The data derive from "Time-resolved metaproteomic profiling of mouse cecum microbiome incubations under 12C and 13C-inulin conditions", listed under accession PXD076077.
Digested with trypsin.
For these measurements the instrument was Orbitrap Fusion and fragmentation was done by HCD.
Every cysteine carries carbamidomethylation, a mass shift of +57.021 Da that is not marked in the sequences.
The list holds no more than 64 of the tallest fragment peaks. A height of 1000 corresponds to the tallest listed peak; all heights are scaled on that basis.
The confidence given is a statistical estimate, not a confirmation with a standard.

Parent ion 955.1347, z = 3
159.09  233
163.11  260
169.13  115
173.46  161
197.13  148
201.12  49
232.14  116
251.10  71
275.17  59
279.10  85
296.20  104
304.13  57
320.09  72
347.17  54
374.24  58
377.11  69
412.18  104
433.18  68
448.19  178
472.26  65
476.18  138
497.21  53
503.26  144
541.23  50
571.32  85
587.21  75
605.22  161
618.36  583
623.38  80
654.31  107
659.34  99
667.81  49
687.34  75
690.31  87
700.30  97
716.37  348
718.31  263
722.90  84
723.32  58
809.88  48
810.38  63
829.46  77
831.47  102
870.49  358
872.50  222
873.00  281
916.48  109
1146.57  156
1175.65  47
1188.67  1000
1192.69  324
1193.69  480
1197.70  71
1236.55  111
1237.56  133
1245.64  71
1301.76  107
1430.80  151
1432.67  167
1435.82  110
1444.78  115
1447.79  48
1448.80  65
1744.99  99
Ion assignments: 232.14 -> y2 +GR | 347.17 -> y3 +D | 503.26 -> y5 +GV | 659.34 -> y7 +GV | 716.37 -> y8 +G | 829.46 -> y9 +I | 916.48 -> y10 +S | 1146.57 -> y12 +TE | 1245.64 -> y13 +V | 1236.55 -> b11 | 1432.67 -> b13 +PV | 159.09 -> immonium W | 1237.56 -> b11 iso1
Match: TPEYNQIFAGDPVWVTESIGGVGVDGR
Probability correct: 90%
Modified residues: none
Mass error: -0.1 ppm
Explained intensity: 20%
Bond coverage: 11 of 26
Neutral mass: 2862.382 Da
Stretches of unproven order: T1-D11, P12-V13, T16-E17, G21-V22, G23-V24, G26-R27